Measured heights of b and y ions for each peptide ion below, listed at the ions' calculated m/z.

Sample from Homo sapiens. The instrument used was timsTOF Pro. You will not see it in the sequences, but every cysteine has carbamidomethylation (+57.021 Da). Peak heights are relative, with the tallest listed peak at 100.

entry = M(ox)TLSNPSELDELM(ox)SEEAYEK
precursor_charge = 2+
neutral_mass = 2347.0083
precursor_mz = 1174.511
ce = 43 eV
Peak      m/e       Intensity annotation
1         276.155   41        y2
2         362.174   100       b3
3         449.206   19        b4
4         510.256   51        y4
5         563.249   58        b5
6         639.298   38        y5
7         747.334   14        b7
8         768.341   71        y6
9         855.373   56        y7
10        876.377   13        b8
11        989.461   69        b9
12        1002.408  59        y8
13        1115.493  45        y9
14        1359.562  14        y11

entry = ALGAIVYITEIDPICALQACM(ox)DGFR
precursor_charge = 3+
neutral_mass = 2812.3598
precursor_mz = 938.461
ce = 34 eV
Peak      m/e       Intensity annotation
1         426.271   36        b5
2         494.236   61        y4
3         525.340   44        b6
4         641.271   100       y5
5         688.403   98        b7
6         729.320   90        y12++
7         801.302   40        y6
8         801.487   22        b8
9         835.360   49        y14++
10        872.339   93        y7
11        902.535   70        b9
12        1000.398  44        y8
13        1145.021  40        y19++
14        1251.097  47        y21++
15        1554.686  7         y13

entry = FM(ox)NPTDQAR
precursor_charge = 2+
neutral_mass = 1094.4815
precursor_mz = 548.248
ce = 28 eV
Peak      m/e       Intensity annotation
1         295.111   84        b2
2         374.215   100       y3
3         409.154   56        b3
4         489.242   17        y4
5         506.207   43        b4
6         590.289   48        y5
7         687.342   70        y6
8         801.385   90        y7
9         948.420   47        y8

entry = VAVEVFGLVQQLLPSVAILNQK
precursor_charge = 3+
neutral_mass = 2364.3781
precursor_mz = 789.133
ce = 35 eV
Peak      m/e       Intensity annotation
1         485.290   100       y9++
2         502.298   83        y4
3         645.361   58        b6
4         815.466   29        b8
5         969.573   29        y9

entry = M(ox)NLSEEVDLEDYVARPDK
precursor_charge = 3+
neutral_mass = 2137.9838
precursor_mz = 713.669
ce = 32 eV
Peak      m/e       Intensity annotation
1         262.086   90        b2
2         343.203   37        y6++
3         359.193   20        y3
4         375.170   89        b3
5         424.735   32        y7++
6         462.202   19        b4
7         482.248   43        y8++
8         515.294   27        y4
9         546.770   33        y9++
10        586.331   35        y5
11        591.244   23        b5
12        603.312   50        y10++
13        660.825   27        y11++
14        685.399   39        y6
15        710.359   65        y12++
16        720.287   47        b6
17        774.881   35        y13++
18        819.355   7         b7
19        839.402   26        y14++
20        848.462   61        y7
21        882.918   100       y15++
22        934.382   17        b8
23        939.433   73        b16++
24        939.460   32        y16++
25        963.489   30        y8
26        996.481   30        y17++
27        996.946   38        b17++
28        1092.532  38        y9
29        1176.509  20        b10
30        1205.616  16        y10
31        1291.536  21        b11
32        1320.643  11        y11
33        1419.711  3         y12